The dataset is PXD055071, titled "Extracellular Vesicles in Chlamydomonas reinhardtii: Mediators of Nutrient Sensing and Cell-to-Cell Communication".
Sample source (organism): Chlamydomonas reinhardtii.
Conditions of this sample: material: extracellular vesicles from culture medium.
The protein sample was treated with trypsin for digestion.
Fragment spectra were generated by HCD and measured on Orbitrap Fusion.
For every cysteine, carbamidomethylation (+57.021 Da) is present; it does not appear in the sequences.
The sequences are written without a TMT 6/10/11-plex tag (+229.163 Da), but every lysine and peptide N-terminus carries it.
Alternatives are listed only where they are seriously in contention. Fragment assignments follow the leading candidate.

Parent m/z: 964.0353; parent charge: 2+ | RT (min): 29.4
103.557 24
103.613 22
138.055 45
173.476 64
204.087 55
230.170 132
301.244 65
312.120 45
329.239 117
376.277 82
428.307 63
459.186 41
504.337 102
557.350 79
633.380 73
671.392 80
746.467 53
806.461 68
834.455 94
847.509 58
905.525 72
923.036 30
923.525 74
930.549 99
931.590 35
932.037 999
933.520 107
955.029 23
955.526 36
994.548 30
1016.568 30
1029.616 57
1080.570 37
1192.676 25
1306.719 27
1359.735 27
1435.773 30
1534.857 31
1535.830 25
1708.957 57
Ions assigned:
* 376.277 = y1
* 504.337 = y3
* 633.380 = y4
* 746.467 = y5
* 847.509 = y6
* 994.548 = y7
* 329.239 = b1
* 428.307 = b2
* 557.350 = b3
* 671.392 = b4
* 834.455 = b5
* 933.520 = b6
* 1080.570 = b7
* 930.549 = y7-CH4SO
* 1029.616 = y8-CH4SO
* 1192.676 = y9-CH4SO
* 1306.719 = y10-CH4SO
* 1435.773 = y11-CH4SO
* 1016.568 = b7-CH4SO
* 1359.735 = b10-CH4SO
* 301.244 = a1
* 806.461 = a5
* 905.525 = a6
* 932.037 = p-CH4SO++
* 955.029 = p-H2O++
* 955.526 = p-NH3++
* 230.170 = whole tag
Sequences that fit:
- VVENYVM(ox)TIEGAK - near certain, 99%
PTMs: oxidation on M7
Chemical formula: C80[13C]8H145N17[15N]2O26S
Precursor mass error: +1.2 ppm
Share of listed intensity explained: 83%
Bonds covered: 11 of 12
Taxon: Chlamydomonas reinhardtii